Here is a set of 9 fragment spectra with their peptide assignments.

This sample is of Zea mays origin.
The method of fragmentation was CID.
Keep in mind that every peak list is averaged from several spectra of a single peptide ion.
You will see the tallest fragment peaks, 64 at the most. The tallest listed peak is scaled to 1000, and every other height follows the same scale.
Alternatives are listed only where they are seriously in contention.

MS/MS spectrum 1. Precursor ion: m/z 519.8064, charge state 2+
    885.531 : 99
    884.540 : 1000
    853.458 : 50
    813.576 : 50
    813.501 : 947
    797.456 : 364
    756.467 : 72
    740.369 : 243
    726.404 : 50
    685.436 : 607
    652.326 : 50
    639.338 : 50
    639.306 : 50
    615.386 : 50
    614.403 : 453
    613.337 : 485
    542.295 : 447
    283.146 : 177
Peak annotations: 283.146 is b4, 614.403 is y5, 652.326 is b8, 685.436 is y6, 756.467 is y7, 813.501 is y8, 884.540 is y9, 885.531 is y9 iso1
Putative peptide: GPAGAAQVVLR
Est. probability: 0.99
Chemical formula: C45H79N15O13

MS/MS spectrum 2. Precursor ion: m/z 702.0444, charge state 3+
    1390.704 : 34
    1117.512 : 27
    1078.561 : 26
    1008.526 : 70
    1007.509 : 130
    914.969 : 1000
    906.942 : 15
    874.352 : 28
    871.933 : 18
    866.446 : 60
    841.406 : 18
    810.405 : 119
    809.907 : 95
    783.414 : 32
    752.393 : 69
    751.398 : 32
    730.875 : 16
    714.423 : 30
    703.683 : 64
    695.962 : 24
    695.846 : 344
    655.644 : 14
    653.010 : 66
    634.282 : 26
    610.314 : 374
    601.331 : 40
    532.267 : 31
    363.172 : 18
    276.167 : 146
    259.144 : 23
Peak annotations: 259.144 is b2-NH3, 276.167 is b2, 363.172 is int PQH, 532.267 is y4, 601.331 is b5, 610.314 is y16 3+, 653.010 is y17 3+, 695.846 is y12 2+, 714.423 is b6, 752.393 is y13 2+, 809.907 is y14 2+, 810.405 is y14 2+ iso1, 866.446 is y15 2+, 906.942 is b16-H2O 2+, 914.969 is y16 2+, 1007.509 is y8, 1008.526 is b9-H2O, 1078.561 is y9, 1390.704 is y12
Putative peptide: FKPIDLPQSAPQHIEEVR
Est. probability: 0.90
Chemical formula: C95H150N26O28

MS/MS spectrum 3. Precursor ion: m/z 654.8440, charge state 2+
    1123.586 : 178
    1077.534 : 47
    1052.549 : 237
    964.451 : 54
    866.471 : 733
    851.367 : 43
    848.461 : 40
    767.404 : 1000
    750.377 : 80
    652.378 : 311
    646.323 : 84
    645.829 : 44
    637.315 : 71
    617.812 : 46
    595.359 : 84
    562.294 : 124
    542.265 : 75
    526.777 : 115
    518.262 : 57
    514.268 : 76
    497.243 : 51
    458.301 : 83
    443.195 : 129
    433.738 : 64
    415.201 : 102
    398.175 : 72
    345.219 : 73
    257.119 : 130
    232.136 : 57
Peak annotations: 232.136 is y2, 257.119 is b3, 345.219 is y3, 415.201 is a4, 433.738 is y8 2+, 443.195 is b4, 458.301 is y4, 514.268 is a5, 518.262 is y9-NH3 2+, 526.777 is y9 2+, 542.265 is b5, 562.294 is y10 2+, 595.359 is y5, 617.812 is y11-NH3 2+, 645.829 is parent-H2O 2+, 646.323 is parent-NH3 2+, 652.378 is y6, 750.377 is y7-NH3, 767.404 is y7, 851.367 is b8, 866.471 is y8, 964.451 is b9, 1052.549 is y9, 1077.534 is b10, 1123.586 is y10
Putative peptide: GQAWVN(deam)GHLIGR
Est. probability: 0.99
Chemical formula: C58H89N19O16

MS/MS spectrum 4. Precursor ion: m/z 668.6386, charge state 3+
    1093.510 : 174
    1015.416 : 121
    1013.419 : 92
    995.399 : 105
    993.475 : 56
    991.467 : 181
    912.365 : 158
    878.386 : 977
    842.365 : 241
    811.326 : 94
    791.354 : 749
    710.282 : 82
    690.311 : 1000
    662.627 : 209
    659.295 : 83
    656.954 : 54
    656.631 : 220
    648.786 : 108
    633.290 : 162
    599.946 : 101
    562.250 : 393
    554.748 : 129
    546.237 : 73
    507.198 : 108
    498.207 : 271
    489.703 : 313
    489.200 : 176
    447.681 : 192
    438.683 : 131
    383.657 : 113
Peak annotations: 447.681 is b9-H2O 2+, 498.207 is b10-H2O 2+, 554.748 is b11-H2O 2+, 562.250 is y5, 633.290 is y6, 648.786 is b13-H2O 2+, 662.627 is parent-H2O 3+, 690.311 is y7, 710.282 is b7, 791.354 is y8, 811.326 is b8, 878.386 is y9, 912.365 is b9, 991.467 is y10, 995.399 is b10-H2O, 1013.419 is b10
Putative peptide: GNHESANTTTLSTGADASNR
Est. probability: 0.90
Chemical formula: C77H126N28O35

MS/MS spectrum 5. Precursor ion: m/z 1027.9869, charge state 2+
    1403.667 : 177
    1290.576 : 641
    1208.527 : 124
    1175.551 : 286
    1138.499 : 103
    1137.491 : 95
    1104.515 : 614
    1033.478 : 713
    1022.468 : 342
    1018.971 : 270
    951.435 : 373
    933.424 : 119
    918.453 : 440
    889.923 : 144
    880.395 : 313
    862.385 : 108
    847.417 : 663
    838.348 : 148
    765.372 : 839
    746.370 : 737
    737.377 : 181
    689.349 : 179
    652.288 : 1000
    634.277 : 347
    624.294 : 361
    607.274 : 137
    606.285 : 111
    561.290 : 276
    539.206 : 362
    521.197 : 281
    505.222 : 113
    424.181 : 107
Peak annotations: 424.181 is b3, 521.197 is b4-H2O, 539.206 is b4, 561.290 is y5, 624.294 is a5, 634.277 is b5-H2O, 652.288 is b5, 689.349 is y6, 737.377 is a6, 746.370 is y7, 765.372 is b6, 847.417 is y8, 862.385 is b7-H2O, 880.395 is b7, 889.923 is y17 2+, 918.453 is y9, 933.424 is b8-H2O, 951.435 is b8, 1018.971 is parent-H2O 2+, 1022.468 is b9, 1033.478 is y10, 1104.515 is y11, 1137.491 is b10, 1138.499 is b10 iso1, 1175.551 is y12, 1208.527 is b11, 1290.576 is y13, 1403.667 is y14
Putative peptide: EFFDLIDAADATGQSDIAR
Est. probability: 0.99
Chemical formula: C89H135N23O33

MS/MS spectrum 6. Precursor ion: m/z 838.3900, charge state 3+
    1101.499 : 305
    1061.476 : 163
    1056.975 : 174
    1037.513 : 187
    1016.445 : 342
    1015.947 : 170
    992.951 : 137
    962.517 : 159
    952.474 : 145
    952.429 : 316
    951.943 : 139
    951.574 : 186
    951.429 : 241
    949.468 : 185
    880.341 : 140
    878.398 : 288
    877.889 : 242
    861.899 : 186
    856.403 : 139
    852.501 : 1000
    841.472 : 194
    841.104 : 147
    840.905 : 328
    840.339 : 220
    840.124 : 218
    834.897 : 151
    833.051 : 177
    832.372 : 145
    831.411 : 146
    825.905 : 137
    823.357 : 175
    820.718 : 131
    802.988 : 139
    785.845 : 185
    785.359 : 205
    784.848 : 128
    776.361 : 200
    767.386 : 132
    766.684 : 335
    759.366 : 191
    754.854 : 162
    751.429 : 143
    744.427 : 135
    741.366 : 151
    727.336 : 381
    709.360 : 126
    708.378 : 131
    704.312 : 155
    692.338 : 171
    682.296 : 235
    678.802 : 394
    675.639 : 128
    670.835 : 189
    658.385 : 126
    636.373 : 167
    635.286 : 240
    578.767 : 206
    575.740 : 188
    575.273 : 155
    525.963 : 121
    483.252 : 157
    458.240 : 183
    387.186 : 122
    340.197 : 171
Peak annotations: 387.186 is int SGLE, 483.252 is b6, 678.802 is y11 2+, 727.336 is y12 2+, 741.366 is b8-H2O, 759.366 is b8, 784.848 is y13 2+, 785.359 is y13 2+ iso1, 832.372 is parent-H2O 3+, 877.889 is y15 2+, 878.398 is y15 2+ iso1, 951.429 is y16 2+, 951.943 is y16 2+ iso1, 1015.947 is y17 2+, 1016.445 is y17 2+ iso1, 1037.513 is y8
Putative peptide: GPASGLEFSVDPFDGSC(cam)HFIFAR
Est. probability: 0.90
Chemical formula: C114H161N29O34S

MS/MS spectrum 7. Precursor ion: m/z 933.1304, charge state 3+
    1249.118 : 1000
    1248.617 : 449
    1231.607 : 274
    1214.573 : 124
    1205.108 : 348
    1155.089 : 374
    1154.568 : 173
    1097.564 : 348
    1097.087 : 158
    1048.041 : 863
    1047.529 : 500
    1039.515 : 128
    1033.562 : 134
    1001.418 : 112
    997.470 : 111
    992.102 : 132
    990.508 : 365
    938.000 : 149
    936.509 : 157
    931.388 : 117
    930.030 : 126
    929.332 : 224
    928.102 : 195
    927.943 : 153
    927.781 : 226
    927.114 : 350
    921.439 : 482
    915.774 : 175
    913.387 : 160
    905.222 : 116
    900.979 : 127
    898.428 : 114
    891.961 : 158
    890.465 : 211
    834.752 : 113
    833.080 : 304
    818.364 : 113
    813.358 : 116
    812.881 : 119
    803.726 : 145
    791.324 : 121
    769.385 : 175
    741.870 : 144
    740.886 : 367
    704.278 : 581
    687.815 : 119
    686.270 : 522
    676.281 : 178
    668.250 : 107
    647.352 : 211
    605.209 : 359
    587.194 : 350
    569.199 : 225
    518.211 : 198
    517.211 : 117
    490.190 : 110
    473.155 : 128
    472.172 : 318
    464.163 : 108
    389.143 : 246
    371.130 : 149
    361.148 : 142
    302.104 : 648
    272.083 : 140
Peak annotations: 302.104 is b2, 361.148 is a3, 371.130 is b3-H2O, 389.143 is b3, 472.172 is b4-H2O, 490.190 is b4, 587.194 is b5-H2O, 605.209 is b5, 676.281 is a6, 686.270 is b6-H2O, 704.278 is b6, 740.886 is y14 2+, 803.726 is y22 3+, 818.364 is b7, 890.465 is y16 2+, 913.387 is b8-H2O, 927.114 is parent-H2O 3+, 931.388 is b8, 936.509 is y8, 990.508 is y18 2+, 1001.418 is b9-NH3, 1047.529 is y19 2+, 1048.041 is y19 2+ iso1, 1097.087 is y20 2+, 1154.568 is y21 2+, 1205.108 is y22 2+, 1248.617 is y23 2+, 1249.118 is y23 2+ iso1
Putative peptide: DWSTDVNLSWLGMGELGHVHVGFLK
Est. probability: 0.90
Chemical formula: C128H189N33O36S

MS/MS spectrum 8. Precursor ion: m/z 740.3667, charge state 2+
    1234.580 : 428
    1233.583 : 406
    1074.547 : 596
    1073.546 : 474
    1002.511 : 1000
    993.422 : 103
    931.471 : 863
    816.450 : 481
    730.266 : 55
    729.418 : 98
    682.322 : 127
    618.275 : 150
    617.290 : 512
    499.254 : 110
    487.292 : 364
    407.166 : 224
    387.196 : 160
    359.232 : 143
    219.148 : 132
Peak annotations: 219.148 is a2, 359.232 is y3, 407.166 is b3, 487.292 is y4, 617.290 is y11 2+, 729.418 is y6, 816.450 is y7, 931.471 is y8, 993.422 is b9, 1002.511 is y9, 1073.546 is y10, 1074.547 is y10 iso1, 1233.583 is y11, 1234.580 is b11
Putative peptide: FVC(cam)AADSELQLAR
Est. probability: 0.99
Chemical formula: C63H102N18O21S

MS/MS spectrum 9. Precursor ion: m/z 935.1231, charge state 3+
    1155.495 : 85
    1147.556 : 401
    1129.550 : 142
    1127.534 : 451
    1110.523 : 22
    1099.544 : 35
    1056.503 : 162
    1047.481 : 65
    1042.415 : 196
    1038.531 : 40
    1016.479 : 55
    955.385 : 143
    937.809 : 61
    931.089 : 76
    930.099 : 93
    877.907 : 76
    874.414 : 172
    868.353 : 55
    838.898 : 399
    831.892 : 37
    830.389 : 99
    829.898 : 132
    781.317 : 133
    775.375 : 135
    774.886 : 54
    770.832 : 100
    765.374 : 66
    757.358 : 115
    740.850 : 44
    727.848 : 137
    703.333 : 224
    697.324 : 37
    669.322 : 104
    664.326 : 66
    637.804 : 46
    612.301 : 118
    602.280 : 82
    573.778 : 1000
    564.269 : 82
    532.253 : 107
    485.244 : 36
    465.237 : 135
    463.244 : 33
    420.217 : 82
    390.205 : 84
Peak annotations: 390.205 is y4, 465.237 is b6, 573.778 is y11 2+, 612.301 is b7, 637.804 is y12 2+, 669.322 is b8, 703.333 is y7, 757.358 is y8-NH3, 829.898 is y16-H2O 2+, 830.389 is y16-NH3 2+, 838.898 is y16 2+, 874.414 is y17 2+, 1056.503 is b12, 1099.544 is a13, 1127.534 is b13
Putative peptide: GAPAPAFGSQTAAPTFGQPQFANQAGGTR
Est. probability: 0.90
Chemical formula: C123H183N37O39